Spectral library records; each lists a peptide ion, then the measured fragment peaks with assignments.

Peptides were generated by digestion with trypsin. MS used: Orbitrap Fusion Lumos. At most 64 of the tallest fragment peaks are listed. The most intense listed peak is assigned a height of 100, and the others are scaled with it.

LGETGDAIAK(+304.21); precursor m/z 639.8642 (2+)
171.113 / 10 b2
213.087 / 3 internal ET-H2O
226.822 / 17
230.170 / 6
231.096 / 2 internal ET
244.092 / 4 internal GDA
270.108 / 5 internal GET-H2O
272.160 / 3 a3
274.103 / 14 internal TGD
288.119 / 7 internal GET
300.155 / 9 b3
305.213 / 5 intact tag
327.130 / 3
345.140 / 12 internal GETG
357.179 / 3 internal GDAI
383.192 / 2 b4-H2O
385.136 / 5
401.202 / 2 b4
424.146 / 3
430.229 / 4 a5
440.213 / 4 b5-H2O
442.155 / 5
451.319 / 42 y1
458.223 / 5 b5
460.166 / 4
513.195 / 2
521.353 / 3
522.356 / 100 y2
527.245 / 3
531.204 / 2
555.240 / 5 b6-H2O
582.254 / 2
599.275 / 3
626.277 / 4 b7-H2O
627.282 / 5
635.440 / 34 y3
642.319 / 2
644.287 / 3 b7
706.477 / 17 y4
712.361 / 1
745.336 / 2
748.419 / 2
821.503 / 6 y5
877.460 / 4
878.527 / 9 y6
879.528 / 16
974.949 / 1
979.574 / 3 y7
980.575 / 5
1050.518 / 2
1101.520 / 2
1105.570 / 3
1118.543 / 8
1120.545 / 10
1123.560 / 9
Match confidence: 99%